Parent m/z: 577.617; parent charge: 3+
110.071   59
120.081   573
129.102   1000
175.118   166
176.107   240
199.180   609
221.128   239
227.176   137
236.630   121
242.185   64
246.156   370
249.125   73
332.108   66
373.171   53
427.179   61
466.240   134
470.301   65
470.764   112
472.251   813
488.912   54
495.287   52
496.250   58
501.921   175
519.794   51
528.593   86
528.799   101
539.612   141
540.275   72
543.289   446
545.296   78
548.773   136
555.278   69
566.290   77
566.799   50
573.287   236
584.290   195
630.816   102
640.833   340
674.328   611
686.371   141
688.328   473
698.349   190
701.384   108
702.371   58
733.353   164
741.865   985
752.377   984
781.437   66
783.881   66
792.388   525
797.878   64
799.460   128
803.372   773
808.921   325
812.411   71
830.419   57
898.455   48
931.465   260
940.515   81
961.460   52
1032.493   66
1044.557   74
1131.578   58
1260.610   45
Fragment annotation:
175.12: y1 +R
702.37: y5
548.77: y8++ +HQE
584.29: y9++ +A
640.83: y10++ +L
698.35: y11++ +D
741.87: y12++ +S
792.39: y13++ +T
528.59: y13+++
249.13: b2 +FT
733.35: y12-NH3++
783.88: y13-NH3++
221.13: a2
110.07: immonium H
120.08: immonium F
Peptide: FTSDLAHQEWNARR
Confidence: very strong
Modifications: none
Elemental formula: C75H111N25O23
Calculated monoisotopic mass: 1729.8285 Da
Intensity explained: 28%
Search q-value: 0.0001
From protein: ATP:guanido phosphotransferase (Amuc_0058, B2ULB5)
Protein positions: 241-254
Measured neutral mass: 1729.829 Da
Order not shown by the fragments: H7-E9, W10-R13
Likely co-fragmented peptide: LLKDESLKEMAPEAR/3 at m/z 577.31, with b2 227.18, y2 246.16, y4 472.25, y5 543.29, y6 674.33, b6 686.37, b7 799.46, y7 803.37, y8 931.47, y10 1131.58

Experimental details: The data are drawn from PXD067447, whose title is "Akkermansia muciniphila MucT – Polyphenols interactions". This one is from Akkermansia muciniphila ATCC BAA-835. The sample: strain: MucT (ATCC BAA-835); material: cells; medium: basal medium; treatment: vehicle control; time: 21 h. For digestion, trypsin was used. Data were collected with HCD fragmentation on Orbitrap Exploris 480.